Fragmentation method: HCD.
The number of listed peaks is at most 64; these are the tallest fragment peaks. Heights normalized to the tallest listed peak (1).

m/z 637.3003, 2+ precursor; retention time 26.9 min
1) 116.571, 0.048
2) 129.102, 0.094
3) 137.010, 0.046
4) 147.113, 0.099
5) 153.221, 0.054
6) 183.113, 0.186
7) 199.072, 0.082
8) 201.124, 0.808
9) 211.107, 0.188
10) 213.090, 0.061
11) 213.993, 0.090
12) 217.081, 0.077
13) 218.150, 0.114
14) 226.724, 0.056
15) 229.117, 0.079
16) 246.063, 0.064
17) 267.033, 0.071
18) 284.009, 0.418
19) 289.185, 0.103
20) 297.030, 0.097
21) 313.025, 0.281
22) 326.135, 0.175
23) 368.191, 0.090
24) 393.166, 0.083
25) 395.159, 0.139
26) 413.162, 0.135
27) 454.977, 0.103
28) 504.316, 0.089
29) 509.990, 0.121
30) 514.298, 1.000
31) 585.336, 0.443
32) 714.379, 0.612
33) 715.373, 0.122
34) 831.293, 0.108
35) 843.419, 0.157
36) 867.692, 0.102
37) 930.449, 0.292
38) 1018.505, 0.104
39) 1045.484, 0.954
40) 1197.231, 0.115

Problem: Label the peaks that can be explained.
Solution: y1 +K = 147.113 | y2 +A = 218.150 | y3 +A = 289.185 | y5 +PQ = 514.298 | y6 +A = 585.336 | y7 +E = 714.379 | y8 +E = 843.419 | y9 +S = 930.449 | y10 +D = 1045.484 | b2 +EV = 229.117 | y1-H2O = 129.102 | b2-H2O = 211.107 | b3-H2O = 326.135 | b4-H2O = 413.162 | a2 = 201.124 | int. SE-H2O = 199.072 | int. SE = 217.081 | int. APQA = 368.191

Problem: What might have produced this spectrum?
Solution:
- EVDSEEAPQAAK, 99%